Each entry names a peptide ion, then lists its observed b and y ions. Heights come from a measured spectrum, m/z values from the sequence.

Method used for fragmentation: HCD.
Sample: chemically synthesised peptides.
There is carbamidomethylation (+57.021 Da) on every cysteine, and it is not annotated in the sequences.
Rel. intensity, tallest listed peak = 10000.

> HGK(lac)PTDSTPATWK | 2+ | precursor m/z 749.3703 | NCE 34
147.113,2729 [y1]
195.088,5186 [b2]
333.192,3845 [y2]
395.204,9395 [b3]
434.240,1846 [y3]
505.277,514 [y4]
552.272,1382 [y10²⁺]
602.330,5469 [y5]
652.330,581 [y11²⁺]
703.377,801 [y6]
708.331,2137 [b6]
790.409,1130 [y7]
896.411,2759 [b8]
905.436,781 [y8]
1006.484,792 [y9]
1064.501,1526 [b10]
1103.537,10000 [y10]
1165.548,1661 [b11]
1303.653,1775 [y11]
1351.628,544 [b12]
1360.674,2478 [y12]

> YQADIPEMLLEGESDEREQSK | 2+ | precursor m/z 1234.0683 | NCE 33
292.129,10000 [b2]
363.166,2072 [b3]
478.193,7207 [b4]
591.277,1407 [b5]
776.390,4170 [y6]
938.933,4375 [y16²⁺]
978.449,3022 [y8]
1164.513,5146 [y10]
1293.555,4087 [y11]
1406.639,4514 [y12]
1519.724,2573 [y13]
1650.764,1671 [y14]
1876.859,7017 [y16]

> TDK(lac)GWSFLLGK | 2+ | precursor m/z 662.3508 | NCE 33
147.113,4065 [y1]
204.134,7798 [y2]
217.082,1917 [b2]
317.218,6685 [y3]
417.198,3000 [b3]
430.302,2394 [y4]
474.219,671 [b4]
554.313,1238 [y9²⁺]
577.371,1968 [y5]
664.403,5298 [y6]
850.482,2893 [y7]
907.504,10000 [y8]
1107.620,2603 [y9]

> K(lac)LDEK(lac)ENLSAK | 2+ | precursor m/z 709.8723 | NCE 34
147.113,1989 [y1]
218.150,1401 [y2]
305.182,2264 [y3]
314.207,1628 [b2]
418.266,945 [y4]
429.234,1794 [b3]
532.309,1952 [y5]
558.277,844 [b4]
661.352,2159 [y6]
758.393,244 [b5]
861.468,1566 [y7]
887.436,342 [b6]
990.510,1908 [y8]
1001.479,280 [b7]
1105.537,10000 [y9]
1114.563,257 [b8]
1201.595,218 [b9]
1218.621,2710 [y10]

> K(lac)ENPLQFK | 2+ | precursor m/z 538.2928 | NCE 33
147.113,2551 [y1]
294.181,4729 [y2]
316.692,347 [y5²⁺]
330.166,4905 [b2]
422.240,3062 [y3]
444.209,5107 [b3]
535.324,1388 [y4]
541.262,747 [b4]
632.377,10000 [y5]
654.346,934 [b5]
746.420,9268 [y6]
782.404,428 [b6]
875.462,4436 [y7]
929.473,220 [b7]

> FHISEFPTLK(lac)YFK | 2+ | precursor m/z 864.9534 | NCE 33
147.113,1083 [y1]
285.135,10000 [b2]
294.181,1005 [y2]
398.219,2651 [b3]
457.245,862 [y3]
614.293,770 [b5]
657.361,992 [y4]
761.362,687 [b6]
770.445,625 [y5]
968.545,1876 [y7]
1072.546,401 [b9]
1115.614,1259 [y8]
1244.656,555 [y9]
1331.688,2605 [y10]
1444.772,2052 [y11]

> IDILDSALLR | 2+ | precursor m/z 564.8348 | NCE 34
175.119,3835 [y1]
229.118,5083 [b2]
288.203,677 [y2]
342.202,1915 [b3]
401.287,568 [y3]
472.324,873 [y4]
559.356,6641 [y5]
674.383,10000 [y6]
787.467,9668 [y7]
900.551,5034 [y8]
1015.578,5542 [y9]